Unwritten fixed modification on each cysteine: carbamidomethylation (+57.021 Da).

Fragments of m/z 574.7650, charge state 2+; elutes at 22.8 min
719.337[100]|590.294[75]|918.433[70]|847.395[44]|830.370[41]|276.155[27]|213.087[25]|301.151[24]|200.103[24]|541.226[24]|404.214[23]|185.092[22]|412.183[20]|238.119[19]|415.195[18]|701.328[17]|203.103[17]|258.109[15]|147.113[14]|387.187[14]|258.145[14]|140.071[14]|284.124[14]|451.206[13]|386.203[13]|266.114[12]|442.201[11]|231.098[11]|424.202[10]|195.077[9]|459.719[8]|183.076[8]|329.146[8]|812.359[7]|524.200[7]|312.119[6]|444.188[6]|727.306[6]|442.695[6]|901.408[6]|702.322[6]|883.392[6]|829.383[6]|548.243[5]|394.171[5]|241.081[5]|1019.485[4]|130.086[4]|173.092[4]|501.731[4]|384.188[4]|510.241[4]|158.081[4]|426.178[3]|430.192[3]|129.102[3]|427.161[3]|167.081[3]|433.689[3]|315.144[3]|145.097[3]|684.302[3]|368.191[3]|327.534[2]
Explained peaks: y1 (147.113); y2 (276.155); y3 (404.214); y4 (590.294); y5 (719.337); y6 (847.395); y6++ (424.202); y7 (918.433); y7++ (459.719); y8 (1019.485); y8++ (510.241); b2 (231.098); b4 (430.192); y1-H2O (129.102); y1-NH3 (130.086); y2-H2O (258.145); y3-H2O (386.203); y3-NH3 (387.187); y5-H2O (701.328); y6-H2O (829.383); y6-NH3 (830.370); y6-H2O++ (415.195); y7-NH3 (901.408); y7-NH3++ (451.206); y8-NH3++ (501.731); b2-H2O (213.087); b3-H2O (284.124); b4-H2O (412.183); b5-H2O (541.226); b6-H2O (727.306); a2 (203.103); internal-TA-CO (145.097); internal-TA (173.092); internal-AQ (200.103); internal-QE (258.109); internal-TAQ (301.151); internal-WQ (315.144); internal-AQE (329.146); internal-QEW-H2O (426.178); internal-QEW (444.188)
Peptide: ETAQEWQEK (confidence 0.99)
Calculated mass: 1147.5146 Da | Precursor mass error: +0.8 ppm | Explained intensity: 81% | Cleavages seen: 8 of 8 | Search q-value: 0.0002 | Precursor neutral mass: 1147.515 Da

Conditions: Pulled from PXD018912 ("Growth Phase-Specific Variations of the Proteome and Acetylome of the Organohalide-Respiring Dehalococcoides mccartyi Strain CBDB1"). In terms of species, the sample is from Dehalococcoides mccartyi CBDB1. Urea lysis with freeze/thaw and sonication, DTT/IAA, trypsin digestion, C18 desalting; acetyl-lysine peptides enriched with PTMScan antibody beads; nanoLC C18 100 min gradient, Orbitrap Fusion or Q Exactive HF, HCD data-dependent acquisition. Experimental condition: strain: CBDB1; material: cells; medium: carbonate-buffered synthetic medium with acetate, hydrogen and 1,2,3-trichlorobenzene. Protease: trypsin.